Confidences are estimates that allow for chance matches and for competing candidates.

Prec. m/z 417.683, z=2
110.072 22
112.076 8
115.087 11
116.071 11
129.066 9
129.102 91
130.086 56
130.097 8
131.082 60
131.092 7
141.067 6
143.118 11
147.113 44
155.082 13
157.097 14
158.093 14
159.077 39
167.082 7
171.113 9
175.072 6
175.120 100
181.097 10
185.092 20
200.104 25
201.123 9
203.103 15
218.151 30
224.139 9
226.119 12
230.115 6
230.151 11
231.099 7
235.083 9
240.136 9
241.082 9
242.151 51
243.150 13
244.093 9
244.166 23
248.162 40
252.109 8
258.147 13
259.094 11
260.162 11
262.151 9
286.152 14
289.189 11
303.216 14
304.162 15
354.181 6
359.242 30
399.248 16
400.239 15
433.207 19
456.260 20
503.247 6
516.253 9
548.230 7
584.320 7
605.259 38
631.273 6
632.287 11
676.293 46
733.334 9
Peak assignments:
y1+ 175.120
y2+ 304.162
y3+ 433.207
y4+ 548.230
y5+ 605.259
y6+ 676.293
b2+ 159.077
b3+ 230.115
y1-NH3+ 158.093
y2-H2O+ 286.152
b2-H2O+ 141.067
a2+ 131.082
internal AAG 200.104
internal AGD 244.093
Match: SAAGDEER
Reliability: 99%
Modifications: none
Backbone bonds with an ion: 6 of 7
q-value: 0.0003
Protein: Splicing factor 3B subunit 3 (Sf3b3, Q9W0M7)
Position in protein: 834-841
Taxon: Drosophila melanogaster
Measured neutral mass: 833.351 Da
Stretches of unproven order: S1-A2

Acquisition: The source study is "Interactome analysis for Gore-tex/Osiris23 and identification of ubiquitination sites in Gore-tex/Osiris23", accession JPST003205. Organism: Drosophila melanogaster. S2 cells transfected with HA- or Flag-tagged Gox; RIPA lysis; immunoprecipitation with antibody magnetic beads; digestion; nanoLC C18 with LTQ-Orbitrap Velos Pro (CID, experiment 1) or Orbitrap Eclipse with Aurora column (HCD, experiments 2-3), data-dependent. The sample: strain: Schneider 2 (S2) cells; material: cultured cells; medium: Sf-900II serum-free medium. For digestion, trypsin was used.